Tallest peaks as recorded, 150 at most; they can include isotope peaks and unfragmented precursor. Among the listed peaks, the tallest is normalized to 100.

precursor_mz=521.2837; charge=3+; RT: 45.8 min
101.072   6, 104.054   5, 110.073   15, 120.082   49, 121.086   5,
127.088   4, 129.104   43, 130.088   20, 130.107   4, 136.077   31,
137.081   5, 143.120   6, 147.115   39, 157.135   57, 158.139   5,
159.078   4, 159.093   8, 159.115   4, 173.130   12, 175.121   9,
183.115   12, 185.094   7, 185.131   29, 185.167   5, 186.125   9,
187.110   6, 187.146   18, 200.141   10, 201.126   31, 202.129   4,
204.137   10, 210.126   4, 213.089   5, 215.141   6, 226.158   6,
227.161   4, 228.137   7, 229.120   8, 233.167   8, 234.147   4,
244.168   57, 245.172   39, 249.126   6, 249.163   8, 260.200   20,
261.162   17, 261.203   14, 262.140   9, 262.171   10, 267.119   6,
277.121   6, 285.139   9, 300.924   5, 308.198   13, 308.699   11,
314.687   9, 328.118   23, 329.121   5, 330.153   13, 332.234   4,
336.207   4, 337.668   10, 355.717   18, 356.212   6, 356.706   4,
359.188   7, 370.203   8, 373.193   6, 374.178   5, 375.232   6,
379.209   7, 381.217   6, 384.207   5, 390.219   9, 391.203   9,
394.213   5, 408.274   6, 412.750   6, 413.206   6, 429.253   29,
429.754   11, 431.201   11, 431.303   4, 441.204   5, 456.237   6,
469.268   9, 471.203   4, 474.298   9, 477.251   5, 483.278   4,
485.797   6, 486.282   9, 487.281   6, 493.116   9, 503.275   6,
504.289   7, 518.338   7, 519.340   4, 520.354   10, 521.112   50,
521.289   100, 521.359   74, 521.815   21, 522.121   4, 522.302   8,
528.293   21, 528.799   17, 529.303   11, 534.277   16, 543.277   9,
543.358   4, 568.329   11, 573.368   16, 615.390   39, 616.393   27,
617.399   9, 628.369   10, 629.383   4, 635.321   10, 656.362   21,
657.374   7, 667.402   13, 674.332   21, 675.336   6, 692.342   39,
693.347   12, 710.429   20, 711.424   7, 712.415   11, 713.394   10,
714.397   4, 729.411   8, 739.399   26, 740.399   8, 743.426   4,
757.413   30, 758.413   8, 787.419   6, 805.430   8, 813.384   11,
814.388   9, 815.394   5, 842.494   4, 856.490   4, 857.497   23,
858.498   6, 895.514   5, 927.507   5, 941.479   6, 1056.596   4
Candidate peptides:
1. AMRPSLTLGTGSWGK - 99%
Modifications: none
Molecular formula: C68H112N20O20S
Calculated monoisotopic mass: 1560.8082 Da
Bonds covered: 12 of 14
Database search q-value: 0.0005
Protein: Aldehyde-alcohol dehydrogenase (adhE, A0AB35G039)
Location: 436-450
Specificity: one end was not made by the enzyme
What each peak is:
ion	m/z
Imm-M	104.05
y1-18	129.10
y1-17	130.09
y1-18 M+1	130.11
y1	147.12
Imm-W	159.09
y2-18	186.13
y2-17	187.11
y2	204.14
y7-18^2+	337.67
b3	359.19
b7-18^2+	370.20
y3-17	373.19
b7^2+	379.21
y3	390.22
y8-18^2+	394.21
b4	456.24
y4	477.25
y5	534.28
b5	543.28
a6	628.37
y6	635.32
b6	656.36
y7-18	674.33
y7-18 M+1	675.34
y7	692.34
y7 M+1	693.35
a7	729.41
b7-18	739.40
b7-18 M+1	740.40
b7	757.41
b7 M+1	758.41
y8-18	787.42
y8	805.43
b9	927.51

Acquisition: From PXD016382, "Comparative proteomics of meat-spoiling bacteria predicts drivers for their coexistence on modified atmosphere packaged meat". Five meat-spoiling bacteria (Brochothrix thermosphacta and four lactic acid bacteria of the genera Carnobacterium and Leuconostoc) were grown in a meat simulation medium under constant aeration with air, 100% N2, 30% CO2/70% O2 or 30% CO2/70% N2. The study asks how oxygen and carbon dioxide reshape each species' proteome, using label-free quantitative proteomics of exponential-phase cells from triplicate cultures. The protein sample was treated with trypsin for digestion. Precursors were fragmented using HCD; instrument: Q Exactive HF-X.